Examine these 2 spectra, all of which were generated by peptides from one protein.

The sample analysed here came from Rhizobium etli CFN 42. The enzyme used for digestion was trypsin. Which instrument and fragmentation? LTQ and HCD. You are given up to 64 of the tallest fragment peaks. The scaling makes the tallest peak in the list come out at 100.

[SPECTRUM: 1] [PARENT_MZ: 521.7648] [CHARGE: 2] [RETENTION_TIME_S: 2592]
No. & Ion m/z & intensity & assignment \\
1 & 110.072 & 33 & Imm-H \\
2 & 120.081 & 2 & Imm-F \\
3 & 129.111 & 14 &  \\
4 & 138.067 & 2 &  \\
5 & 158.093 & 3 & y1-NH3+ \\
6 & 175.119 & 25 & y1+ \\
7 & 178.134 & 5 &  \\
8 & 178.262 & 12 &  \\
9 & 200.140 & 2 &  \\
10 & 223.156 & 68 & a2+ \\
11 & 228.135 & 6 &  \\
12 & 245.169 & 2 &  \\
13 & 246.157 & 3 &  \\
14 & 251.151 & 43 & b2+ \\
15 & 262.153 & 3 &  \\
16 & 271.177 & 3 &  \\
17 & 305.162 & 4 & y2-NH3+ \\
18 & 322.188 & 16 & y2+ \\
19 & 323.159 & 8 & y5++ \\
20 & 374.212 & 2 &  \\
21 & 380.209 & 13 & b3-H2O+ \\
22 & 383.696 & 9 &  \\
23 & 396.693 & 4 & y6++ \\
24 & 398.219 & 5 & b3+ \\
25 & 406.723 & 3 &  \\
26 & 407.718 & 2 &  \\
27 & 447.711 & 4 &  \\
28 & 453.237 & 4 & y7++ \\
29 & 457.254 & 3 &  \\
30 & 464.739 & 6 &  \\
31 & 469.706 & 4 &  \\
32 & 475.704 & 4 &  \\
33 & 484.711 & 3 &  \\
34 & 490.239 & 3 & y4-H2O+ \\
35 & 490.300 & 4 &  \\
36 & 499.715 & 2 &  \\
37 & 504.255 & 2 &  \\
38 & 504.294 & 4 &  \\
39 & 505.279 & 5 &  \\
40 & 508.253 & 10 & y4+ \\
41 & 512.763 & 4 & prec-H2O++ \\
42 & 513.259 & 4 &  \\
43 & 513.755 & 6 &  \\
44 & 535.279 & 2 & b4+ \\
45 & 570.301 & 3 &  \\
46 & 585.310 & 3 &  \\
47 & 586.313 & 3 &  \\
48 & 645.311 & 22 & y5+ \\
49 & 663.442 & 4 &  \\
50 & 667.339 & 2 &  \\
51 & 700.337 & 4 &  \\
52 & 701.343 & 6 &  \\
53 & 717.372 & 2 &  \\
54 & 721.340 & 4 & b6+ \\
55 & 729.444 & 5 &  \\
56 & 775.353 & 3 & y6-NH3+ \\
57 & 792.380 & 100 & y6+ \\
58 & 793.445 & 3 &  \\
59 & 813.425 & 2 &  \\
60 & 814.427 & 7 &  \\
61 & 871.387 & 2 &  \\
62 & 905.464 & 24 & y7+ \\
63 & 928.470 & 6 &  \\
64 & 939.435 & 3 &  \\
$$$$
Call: HIFHGEFR, probability 99%

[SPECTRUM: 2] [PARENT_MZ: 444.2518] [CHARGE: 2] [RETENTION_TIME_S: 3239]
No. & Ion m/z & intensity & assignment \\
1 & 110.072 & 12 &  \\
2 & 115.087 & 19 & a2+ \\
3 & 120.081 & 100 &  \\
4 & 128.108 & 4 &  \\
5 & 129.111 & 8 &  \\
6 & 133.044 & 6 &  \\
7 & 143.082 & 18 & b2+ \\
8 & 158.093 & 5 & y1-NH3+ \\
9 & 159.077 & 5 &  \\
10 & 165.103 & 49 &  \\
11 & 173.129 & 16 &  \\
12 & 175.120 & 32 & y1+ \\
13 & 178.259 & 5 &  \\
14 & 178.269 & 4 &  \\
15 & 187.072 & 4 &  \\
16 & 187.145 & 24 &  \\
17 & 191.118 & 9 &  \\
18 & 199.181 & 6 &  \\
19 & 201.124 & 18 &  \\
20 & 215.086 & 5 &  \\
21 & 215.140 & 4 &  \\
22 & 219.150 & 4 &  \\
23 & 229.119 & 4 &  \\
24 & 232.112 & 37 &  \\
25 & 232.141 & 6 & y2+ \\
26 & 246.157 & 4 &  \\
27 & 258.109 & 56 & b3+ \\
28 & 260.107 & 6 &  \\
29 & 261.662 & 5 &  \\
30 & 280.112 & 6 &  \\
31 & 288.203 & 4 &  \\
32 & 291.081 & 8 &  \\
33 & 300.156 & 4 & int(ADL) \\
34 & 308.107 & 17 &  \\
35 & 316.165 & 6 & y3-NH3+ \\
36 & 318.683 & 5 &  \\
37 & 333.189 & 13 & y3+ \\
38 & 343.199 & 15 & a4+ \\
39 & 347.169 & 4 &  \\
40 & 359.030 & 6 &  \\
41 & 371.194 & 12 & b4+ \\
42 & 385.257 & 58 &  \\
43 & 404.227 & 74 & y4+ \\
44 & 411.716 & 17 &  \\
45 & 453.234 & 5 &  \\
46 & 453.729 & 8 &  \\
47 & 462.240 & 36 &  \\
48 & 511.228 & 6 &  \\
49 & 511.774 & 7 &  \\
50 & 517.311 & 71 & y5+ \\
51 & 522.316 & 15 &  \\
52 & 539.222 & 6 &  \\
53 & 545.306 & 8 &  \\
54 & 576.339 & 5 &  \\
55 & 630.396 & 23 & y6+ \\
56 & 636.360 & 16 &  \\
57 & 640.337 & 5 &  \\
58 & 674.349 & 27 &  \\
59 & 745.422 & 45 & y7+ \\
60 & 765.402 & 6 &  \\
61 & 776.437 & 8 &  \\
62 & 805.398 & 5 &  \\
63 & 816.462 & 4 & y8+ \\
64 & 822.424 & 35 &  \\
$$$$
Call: AADLIATGR, probability 99%
Likely interfering peptide: FC[Carbamidomethyl]VTGENHPIR [z=3] - y2+ 288.20, b2+ 308.11, y3+ 385.26, y4+ 522.32, y5+ 636.36, y6+ 765.40, y7+ 822.42

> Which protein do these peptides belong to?
Probable L-iditol 2-dehydrogenase protein (RHE_CH02965, Q2K604).

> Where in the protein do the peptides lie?
HIFHGEFR (42-49), AADLIATGR (296-304).

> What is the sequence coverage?
Of 342 residues, they cover 17 (5%).